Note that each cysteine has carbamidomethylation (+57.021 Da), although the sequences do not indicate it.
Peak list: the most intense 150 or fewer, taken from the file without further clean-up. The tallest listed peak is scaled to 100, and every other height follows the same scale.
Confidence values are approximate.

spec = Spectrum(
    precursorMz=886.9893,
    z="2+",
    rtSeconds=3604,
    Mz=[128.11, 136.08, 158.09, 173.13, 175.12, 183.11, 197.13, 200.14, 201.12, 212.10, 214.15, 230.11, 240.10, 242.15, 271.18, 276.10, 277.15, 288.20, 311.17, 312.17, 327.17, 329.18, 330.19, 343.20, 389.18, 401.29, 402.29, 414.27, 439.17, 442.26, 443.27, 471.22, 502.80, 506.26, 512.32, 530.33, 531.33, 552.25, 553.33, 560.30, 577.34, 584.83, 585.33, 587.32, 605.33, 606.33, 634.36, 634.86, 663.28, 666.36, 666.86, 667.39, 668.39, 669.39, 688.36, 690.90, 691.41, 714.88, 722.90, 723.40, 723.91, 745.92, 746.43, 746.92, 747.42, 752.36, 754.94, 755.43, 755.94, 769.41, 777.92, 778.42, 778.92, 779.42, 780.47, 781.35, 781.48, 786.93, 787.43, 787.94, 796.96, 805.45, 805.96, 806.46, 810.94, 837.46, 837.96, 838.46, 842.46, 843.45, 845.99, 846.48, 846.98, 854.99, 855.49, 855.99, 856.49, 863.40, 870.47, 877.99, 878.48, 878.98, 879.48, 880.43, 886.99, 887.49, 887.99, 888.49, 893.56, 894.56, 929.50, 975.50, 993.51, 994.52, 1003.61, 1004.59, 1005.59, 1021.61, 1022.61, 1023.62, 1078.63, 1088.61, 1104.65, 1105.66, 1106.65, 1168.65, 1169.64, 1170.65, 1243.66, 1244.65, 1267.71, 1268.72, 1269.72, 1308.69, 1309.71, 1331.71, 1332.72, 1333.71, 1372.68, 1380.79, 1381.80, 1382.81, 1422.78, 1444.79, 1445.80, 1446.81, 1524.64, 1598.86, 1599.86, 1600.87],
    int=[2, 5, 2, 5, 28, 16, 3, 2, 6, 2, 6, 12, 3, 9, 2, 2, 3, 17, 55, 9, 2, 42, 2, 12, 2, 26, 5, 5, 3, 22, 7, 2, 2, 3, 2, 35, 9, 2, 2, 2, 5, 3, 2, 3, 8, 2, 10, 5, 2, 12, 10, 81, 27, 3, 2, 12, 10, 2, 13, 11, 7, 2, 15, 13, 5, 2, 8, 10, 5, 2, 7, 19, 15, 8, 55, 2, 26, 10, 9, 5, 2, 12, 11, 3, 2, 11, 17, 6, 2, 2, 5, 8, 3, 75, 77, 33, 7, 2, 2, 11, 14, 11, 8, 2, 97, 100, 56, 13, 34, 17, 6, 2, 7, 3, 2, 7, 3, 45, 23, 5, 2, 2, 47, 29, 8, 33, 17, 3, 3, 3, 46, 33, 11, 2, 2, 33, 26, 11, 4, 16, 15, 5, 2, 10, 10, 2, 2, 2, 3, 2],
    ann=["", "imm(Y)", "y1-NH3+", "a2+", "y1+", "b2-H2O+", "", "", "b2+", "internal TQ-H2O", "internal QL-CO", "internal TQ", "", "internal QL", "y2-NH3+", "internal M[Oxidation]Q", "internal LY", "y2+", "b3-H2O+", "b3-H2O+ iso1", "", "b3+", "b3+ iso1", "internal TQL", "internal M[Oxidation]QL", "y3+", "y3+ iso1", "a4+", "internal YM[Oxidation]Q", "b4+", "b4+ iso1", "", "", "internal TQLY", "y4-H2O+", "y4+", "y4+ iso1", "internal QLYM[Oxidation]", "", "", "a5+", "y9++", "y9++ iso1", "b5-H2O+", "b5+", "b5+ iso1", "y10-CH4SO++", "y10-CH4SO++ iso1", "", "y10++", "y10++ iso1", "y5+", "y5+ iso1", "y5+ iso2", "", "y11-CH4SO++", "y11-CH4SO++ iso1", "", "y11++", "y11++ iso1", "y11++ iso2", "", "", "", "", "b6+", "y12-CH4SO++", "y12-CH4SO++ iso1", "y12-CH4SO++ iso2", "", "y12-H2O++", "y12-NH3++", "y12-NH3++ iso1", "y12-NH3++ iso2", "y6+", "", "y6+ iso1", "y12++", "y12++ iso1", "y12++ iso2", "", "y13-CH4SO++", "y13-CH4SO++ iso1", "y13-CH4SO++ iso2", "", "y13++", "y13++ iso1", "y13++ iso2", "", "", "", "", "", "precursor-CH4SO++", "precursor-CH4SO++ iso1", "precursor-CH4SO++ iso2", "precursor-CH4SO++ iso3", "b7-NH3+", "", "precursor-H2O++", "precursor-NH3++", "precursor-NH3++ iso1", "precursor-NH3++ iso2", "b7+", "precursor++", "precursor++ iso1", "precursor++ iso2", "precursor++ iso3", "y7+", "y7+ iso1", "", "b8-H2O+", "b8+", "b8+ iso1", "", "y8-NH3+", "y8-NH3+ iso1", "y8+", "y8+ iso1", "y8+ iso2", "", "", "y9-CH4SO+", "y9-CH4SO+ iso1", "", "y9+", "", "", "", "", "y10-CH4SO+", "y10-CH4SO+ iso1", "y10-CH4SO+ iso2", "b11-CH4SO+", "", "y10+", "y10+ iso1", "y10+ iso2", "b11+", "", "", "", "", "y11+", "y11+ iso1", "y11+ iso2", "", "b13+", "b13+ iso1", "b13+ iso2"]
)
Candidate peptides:
- VTQLYM[Oxidation]QLLHEIIR: 99%
Modified residues: oxidation on M6
Calculated mass: 1771.9655 Da
Precursor error: -0.8 ppm
Bond coverage: 13 of 13

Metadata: The sample comes from Homo sapiens. Protein digestion was performed with trypsin. Frag. method: HCD.